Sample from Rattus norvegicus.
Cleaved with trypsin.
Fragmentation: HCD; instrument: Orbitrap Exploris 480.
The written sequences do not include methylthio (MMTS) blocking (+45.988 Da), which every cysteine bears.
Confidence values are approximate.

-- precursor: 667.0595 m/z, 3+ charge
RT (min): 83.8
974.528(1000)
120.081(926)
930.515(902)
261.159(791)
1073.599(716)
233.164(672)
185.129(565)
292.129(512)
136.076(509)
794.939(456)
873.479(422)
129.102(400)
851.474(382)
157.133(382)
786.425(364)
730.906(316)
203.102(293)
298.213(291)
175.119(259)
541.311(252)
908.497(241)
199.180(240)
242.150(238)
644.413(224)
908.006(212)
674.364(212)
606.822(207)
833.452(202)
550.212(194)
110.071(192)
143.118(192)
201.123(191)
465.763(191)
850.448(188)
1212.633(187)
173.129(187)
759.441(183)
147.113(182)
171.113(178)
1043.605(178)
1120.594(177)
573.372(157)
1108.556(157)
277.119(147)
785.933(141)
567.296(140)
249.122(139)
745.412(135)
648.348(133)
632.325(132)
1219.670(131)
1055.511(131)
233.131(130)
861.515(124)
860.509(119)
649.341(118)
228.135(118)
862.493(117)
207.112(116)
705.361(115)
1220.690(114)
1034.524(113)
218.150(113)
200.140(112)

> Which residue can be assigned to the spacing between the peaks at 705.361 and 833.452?
The observed gap, 128.091, agrees with the residue mass of lysine (K), 128.095.

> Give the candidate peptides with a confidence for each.
LALIQLQVSSIKSDNITR
Probability correct: 99%

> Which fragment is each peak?
m/z 175.119: y1
m/z 705.361: y6
m/z 833.452: y7
m/z 1120.594: y10
m/z 1219.670: y11
m/z 674.364: y12²⁺
m/z 730.906: y13²⁺
m/z 794.939: y14²⁺
m/z 851.474: y15²⁺
m/z 908.006: y16²⁺
m/z 185.129: b2
m/z 298.213: b3
m/z 862.493: b16²⁺
m/z 785.933: y14-H2O²⁺
m/z 786.425: y14-NH3²⁺
m/z 157.133: a2

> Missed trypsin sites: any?
1, namely after K12.

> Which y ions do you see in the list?
y1, y6, y7, y10, y11, y12, y13, y14, y15 and y16.